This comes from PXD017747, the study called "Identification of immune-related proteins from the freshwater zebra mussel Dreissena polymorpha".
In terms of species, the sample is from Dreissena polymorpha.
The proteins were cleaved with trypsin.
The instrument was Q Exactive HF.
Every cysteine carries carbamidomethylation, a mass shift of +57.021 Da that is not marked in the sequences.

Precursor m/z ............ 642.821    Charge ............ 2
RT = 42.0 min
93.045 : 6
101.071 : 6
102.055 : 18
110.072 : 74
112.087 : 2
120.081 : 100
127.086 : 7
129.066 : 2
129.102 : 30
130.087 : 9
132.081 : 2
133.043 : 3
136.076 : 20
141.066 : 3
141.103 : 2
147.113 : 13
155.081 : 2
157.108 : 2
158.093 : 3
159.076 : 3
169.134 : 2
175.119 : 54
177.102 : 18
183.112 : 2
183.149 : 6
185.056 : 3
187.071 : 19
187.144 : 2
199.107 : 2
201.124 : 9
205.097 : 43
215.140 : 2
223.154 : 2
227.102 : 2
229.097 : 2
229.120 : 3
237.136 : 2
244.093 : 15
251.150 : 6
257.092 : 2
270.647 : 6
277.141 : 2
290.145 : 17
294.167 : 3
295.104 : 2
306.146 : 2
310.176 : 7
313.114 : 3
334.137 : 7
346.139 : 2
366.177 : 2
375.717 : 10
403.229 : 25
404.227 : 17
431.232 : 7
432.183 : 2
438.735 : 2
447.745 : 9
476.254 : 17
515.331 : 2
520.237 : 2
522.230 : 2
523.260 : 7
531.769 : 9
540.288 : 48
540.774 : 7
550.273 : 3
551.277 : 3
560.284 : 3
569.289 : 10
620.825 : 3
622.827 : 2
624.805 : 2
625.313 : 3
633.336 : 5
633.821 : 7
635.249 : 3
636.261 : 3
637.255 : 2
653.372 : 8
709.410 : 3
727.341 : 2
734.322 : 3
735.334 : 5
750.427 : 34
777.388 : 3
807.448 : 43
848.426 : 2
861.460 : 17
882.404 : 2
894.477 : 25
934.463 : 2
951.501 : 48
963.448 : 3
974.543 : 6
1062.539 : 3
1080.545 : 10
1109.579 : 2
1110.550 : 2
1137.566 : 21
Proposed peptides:
* FGEGSGPIHLDR [99%]
PTMs: none
Elemental formula: C56H85N17O18
Monoisotopic mass: 1283.6258 Da
Explained intensity: 76%
Cleavages seen: 11 of 11
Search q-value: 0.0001
Protein: SRCR domain-containing protein (DPMN_073559, A0A9D4HDE6)
Order not fixed by the main ion series: none
Peak annotations: 102.055 -> Imm-E, 110.072 -> Imm-H, 112.087 -> Imm-R-NH3, 120.081 -> Imm-F, 127.086 -> int. GP-CO, 155.081 -> int. GP, 157.108 -> y1-H2O, 158.093 -> y1-NH3, 159.076 -> int. GE-CO, 175.119 -> y1, 177.102 -> a2, 187.071 -> int. GE, 201.124 -> int. LD-CO, 205.097 -> b2, 223.154 -> int. IH-CO, 229.120 -> int. LD, 244.093 -> int. GEG, 251.150 -> int. IH, 290.145 -> y2, 306.146 -> a3, 334.137 -> b3, 366.177 -> int. HLD, 375.717 -> y6(2+), 403.229 -> y3, 404.227 -> y7(2+), 438.735 -> y8-H2O(2+), 447.745 -> y8(2+), 476.254 -> y9(2+), 523.260 -> y4-NH3, 531.769 -> y10-H2O(2+), 540.288 -> y4, 540.774 -> y10(2+), 560.284 -> y11-H2O(2+), 569.289 -> y11(2+), 633.821 -> prec-H2O(2+), 653.372 -> y5, 727.341 -> b8-H2O, 750.427 -> y6, 807.448 -> y7, 882.404 -> b9, 894.477 -> y8, 951.501 -> y9, 1062.539 -> y10-H2O, 1080.545 -> y10, 1137.566 -> y11